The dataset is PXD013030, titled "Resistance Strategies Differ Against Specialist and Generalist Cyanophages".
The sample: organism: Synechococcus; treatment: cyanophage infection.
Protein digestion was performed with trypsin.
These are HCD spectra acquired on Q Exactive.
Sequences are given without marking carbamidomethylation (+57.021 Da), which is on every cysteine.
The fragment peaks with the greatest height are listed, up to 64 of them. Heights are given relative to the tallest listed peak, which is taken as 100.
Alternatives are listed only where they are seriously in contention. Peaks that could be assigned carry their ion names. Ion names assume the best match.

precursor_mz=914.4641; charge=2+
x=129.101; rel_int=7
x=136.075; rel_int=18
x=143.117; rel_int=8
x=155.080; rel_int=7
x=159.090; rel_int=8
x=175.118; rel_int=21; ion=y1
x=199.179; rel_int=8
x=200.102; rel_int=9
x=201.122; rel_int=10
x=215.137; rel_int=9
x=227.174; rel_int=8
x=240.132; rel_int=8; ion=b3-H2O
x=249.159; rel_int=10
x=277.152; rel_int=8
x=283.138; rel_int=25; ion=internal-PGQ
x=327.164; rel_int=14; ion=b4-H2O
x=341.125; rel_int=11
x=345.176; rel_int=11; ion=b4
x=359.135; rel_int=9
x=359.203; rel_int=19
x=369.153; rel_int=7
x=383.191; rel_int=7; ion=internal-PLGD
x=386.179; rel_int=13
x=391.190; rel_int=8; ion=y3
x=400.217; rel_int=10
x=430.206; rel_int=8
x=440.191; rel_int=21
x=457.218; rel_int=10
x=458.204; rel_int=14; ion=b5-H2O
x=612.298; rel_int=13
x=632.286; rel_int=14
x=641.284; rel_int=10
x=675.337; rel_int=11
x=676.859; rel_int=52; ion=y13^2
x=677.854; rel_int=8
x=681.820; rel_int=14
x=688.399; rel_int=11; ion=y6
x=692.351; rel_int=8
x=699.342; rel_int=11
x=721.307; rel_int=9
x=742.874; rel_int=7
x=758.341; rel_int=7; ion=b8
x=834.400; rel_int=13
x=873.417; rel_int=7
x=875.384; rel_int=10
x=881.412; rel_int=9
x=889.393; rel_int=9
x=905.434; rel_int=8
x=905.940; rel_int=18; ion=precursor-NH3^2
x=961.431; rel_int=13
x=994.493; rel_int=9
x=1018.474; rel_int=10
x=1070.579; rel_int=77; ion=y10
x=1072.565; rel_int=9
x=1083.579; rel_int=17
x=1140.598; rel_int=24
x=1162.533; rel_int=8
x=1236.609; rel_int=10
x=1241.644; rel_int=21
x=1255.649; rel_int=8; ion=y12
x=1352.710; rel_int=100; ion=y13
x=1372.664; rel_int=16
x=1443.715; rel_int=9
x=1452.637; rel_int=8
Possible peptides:
#1 GTVSMPGQPLGDALLSER 90%
Modified residues: none
Intensity explained: 42%
Cleavages seen: 7 of 17
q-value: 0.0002
Measured neutral mass: 1826.914 Da